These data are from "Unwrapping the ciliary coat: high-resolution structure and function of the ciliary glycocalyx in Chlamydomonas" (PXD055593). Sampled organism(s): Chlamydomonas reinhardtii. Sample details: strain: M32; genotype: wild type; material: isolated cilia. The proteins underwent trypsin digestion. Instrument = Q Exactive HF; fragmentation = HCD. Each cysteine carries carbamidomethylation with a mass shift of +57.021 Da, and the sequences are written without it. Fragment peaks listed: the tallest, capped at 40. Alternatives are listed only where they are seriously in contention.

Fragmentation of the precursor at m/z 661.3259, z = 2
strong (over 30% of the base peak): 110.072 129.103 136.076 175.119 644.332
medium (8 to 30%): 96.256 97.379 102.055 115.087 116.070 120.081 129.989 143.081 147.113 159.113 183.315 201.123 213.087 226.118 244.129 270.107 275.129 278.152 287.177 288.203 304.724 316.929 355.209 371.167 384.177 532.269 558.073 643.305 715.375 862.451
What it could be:
* AATESFAPGDTVR (0.99)
Mods: none | Monoisotopic mass: 1320.6310 Da | Explained intensity: 42% | Bond coverage: 6 of 12 | Measured neutral mass: 1320.637 Da | Termini: one end was not made by the enzyme
Fragment annotation: 175.12 is y1 | 644.33 is y6 | 715.38 is y7 | 862.45 is y8 | 143.08 is b2 | 244.13 is b3 | 226.12 is b3-H2O | 115.09 is a2 | 270.11 is PGD internal | 102.06 is imm. E | 120.08 is imm. F